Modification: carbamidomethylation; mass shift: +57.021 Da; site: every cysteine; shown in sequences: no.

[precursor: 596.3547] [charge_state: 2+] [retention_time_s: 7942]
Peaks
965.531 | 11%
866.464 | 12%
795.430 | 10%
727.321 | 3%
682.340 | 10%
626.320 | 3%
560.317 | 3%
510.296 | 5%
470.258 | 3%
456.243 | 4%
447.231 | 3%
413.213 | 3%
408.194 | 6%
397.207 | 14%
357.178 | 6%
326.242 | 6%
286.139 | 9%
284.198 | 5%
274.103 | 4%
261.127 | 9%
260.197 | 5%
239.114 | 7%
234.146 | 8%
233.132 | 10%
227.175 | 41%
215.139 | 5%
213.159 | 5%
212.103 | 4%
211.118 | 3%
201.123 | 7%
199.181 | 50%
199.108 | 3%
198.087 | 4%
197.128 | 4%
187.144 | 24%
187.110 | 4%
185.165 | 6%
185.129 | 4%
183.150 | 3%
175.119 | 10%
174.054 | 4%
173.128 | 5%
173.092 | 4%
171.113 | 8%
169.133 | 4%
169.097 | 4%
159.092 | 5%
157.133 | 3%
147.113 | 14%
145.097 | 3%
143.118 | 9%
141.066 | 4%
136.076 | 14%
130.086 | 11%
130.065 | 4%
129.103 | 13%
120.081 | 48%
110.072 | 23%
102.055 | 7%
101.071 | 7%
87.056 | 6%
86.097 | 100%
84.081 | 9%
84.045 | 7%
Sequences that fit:
1. LLVALGDIYSK | confident, 99%
Mods: none | Precursor mass error: +3.2 ppm | Share of listed intensity explained: 59% | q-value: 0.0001 | From protein: Cell division cycle protein 23 homolog (mat-3, Q19294) | Location: 504-514 | Organism: Caenorhabditis elegans | Neutral mass: 1190.695 Da | Order not shown by the fragments: G6-D7
Ions assigned: y1 +K = 147.113; y2 +S = 234.146; y3 +Y = 397.207; y4 +I = 510.296; y6 +GD = 682.340; y7 +L = 795.430; y8 +A = 866.464; y9 +V = 965.531; b2 +LL = 227.175; b3 +V = 326.242; y1-H2O = 129.103; y1-NH3 = 130.086; a2 = 199.181; internal-VA-CO = 143.118; internal-AL-CO = 157.133; internal-VA = 171.113; internal-AL = 185.129; internal-LV-CO = 185.165; internal-LV = 213.159; internal-LVA = 284.198; internal-LGD = 286.139; internal-ALGD = 357.178; Imm-K-NH3 = 84.081; Imm-L/I = 86.097; Imm-Y = 136.076

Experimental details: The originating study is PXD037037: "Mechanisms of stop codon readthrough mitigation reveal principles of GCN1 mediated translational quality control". Species listed for the study: Caenorhabditis elegans and Homo sapiens. Enzymatic digestion was performed using trypsin. How were the spectra acquired? On Q Exactive HF, using HCD.